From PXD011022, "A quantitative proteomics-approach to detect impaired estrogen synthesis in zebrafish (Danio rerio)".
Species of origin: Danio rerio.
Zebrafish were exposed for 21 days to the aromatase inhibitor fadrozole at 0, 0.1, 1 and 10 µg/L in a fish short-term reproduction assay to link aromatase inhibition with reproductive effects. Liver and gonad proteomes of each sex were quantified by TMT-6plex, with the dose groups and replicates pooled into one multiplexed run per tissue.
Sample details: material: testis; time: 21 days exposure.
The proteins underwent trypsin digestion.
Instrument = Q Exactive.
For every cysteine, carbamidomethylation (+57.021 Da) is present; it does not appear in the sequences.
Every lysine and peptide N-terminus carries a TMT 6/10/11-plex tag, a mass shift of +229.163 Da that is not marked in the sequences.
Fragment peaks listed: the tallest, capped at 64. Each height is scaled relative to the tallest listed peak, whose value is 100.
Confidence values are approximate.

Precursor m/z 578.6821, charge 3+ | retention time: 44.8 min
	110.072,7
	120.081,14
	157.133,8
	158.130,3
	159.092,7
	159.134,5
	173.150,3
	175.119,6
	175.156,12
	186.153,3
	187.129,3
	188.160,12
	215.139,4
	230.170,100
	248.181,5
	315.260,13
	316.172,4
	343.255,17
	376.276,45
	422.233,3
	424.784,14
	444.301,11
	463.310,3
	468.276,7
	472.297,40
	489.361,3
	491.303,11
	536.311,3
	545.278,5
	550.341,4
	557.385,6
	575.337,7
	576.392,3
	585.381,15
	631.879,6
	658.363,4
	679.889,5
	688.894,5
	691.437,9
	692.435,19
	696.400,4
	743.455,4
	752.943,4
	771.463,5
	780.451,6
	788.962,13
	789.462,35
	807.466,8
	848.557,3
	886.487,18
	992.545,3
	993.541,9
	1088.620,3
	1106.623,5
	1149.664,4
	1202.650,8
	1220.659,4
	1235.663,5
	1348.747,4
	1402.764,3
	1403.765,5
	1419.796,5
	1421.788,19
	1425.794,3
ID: LEIWDKDK
Chance of being right: 99%
Mass error: -5.0 ppm; Bond coverage: 7 of 7; Taxon: Danio rerio
Explained peaks:
mz,ion
376.276,y1
491.303,y2
848.557,y3
424.784,y3 2+
1149.664,y5
575.337,y5 2+
631.879,y6 2+
696.400,y7 2+
343.255,b1
472.297,b2
585.381,b3
771.463,b4
886.487,b5
679.889,b7 2+
315.260,a1
444.301,a2
557.385,a3
159.092,W immonium
230.170,whole tag